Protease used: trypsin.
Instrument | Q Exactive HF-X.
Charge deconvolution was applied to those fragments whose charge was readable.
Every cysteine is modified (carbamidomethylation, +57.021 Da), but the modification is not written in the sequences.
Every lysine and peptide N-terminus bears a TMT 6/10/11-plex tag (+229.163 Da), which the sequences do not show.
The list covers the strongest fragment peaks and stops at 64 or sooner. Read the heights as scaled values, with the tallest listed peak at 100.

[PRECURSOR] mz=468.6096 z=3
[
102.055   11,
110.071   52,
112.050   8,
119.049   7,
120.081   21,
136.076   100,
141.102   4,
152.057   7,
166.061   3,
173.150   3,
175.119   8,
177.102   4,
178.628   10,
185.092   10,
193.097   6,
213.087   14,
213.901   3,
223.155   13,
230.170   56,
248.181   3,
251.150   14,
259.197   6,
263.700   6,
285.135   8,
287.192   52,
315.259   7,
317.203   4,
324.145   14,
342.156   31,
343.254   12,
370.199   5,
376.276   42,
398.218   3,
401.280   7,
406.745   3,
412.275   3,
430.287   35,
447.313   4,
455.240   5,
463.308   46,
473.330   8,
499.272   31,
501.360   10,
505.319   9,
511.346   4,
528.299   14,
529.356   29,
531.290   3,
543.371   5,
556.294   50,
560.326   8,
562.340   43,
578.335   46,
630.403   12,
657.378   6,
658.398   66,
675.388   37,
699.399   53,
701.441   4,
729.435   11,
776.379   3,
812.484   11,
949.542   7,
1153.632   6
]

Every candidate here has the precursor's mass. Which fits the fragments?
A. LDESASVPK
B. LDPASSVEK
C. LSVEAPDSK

The answer is LSVEAPDSK, option C.

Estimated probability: 99%
Fragment ions:
- 102.055: E immonium
- 223.155: y2-H2O^2+
- 230.170: cleaved tag
- 315.259: a1
- 343.254: b1
- 376.276: y1
- 412.275: b2-H2O
- 430.287: b2
- 463.308: y2
- 501.360: a3
- 511.346: b3-H2O
- 529.356: b3
- 531.290: y8^2+
- 560.326: y3-H2O
- 578.335: y3
- 630.403: a4
- 657.378: y4-H2O
- 658.398: b4
- 675.388: y4
- 701.441: a5
- 729.435: b5